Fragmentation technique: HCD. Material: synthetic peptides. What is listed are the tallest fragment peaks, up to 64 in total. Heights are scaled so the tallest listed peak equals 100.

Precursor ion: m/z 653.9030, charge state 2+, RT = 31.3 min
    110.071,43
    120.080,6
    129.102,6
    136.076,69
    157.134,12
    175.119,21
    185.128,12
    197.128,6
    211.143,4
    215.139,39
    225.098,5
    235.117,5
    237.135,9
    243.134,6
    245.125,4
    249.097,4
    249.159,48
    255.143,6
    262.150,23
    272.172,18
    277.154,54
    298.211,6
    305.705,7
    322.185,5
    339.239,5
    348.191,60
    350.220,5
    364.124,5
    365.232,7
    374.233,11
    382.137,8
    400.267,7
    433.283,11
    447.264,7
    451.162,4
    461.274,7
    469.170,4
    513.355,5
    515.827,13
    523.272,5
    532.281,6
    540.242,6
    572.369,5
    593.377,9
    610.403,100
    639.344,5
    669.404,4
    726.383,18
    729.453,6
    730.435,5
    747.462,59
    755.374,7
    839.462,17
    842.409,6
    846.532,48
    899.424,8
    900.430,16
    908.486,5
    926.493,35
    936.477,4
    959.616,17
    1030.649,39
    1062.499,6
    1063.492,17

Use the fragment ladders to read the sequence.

Taking the precursor at m/z 653.9030 with its charge of 2+, we get a neutral mass of 1305.791 Da.

The y ladder begins at 19.018 (water plus a proton) and is read from the C-terminus:
y1 175.119: +156.101 = R
y2 272.172: +97.053 = P
y3 400.267: +128.095 = K
y4 513.355: +113.088 = L/I
y5 610.403: +97.048 = P
y6 747.462: +137.059 = H
y7 846.532: +99.070 = V
y8 959.616: +113.084 = L/I
y9 1030.649: +71.033 = A
From the end of the y ladder to the whole peptide (MH+): 276.15 = perhaps L/I + Y (order unknown)

b series | from N-terminus | start H+ (1.007):
b2 277.154: +276.147 = perhaps L/I + Y (order unknown)
b3 348.191: +71.037 = A
b4 461.274: +113.083 = L/I

That gives {276.147}ALVHPLKPR; these steps do not settle the rest. I and L are not distinguished.

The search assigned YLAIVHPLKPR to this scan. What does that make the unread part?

276.147: YL, 276.147 by calculation
Its calculated mass is 1305.792 Da, and the precursor gives 1305.791.

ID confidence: firm, 99%
Annotated peaks: 110.071 imm. H, 136.076 imm. Y, 157.134 LA-CO internal, 175.119 y1+, 185.128 LA internal, 211.143 PL internal, 235.117 HP internal, 237.135 VH internal, 249.159 a2+, 255.143 y2-NH3+, 272.172 y2+, 277.154 b2+, 298.211 LAI internal, 305.705 y5++, 339.239 PLK internal, 348.191 b3+, 350.220 IVH internal, 374.233 y6++, 400.267 y3+, 433.283 a4+, 461.274 b4+, 513.355 y4+, 515.827 y9++, 572.369 y10++, 593.377 y5-NH3+, 610.403 y5+, 730.435 y6-NH3+, 747.462 y6+, 846.532 y7+, 959.616 y8+, 1030.649 y9+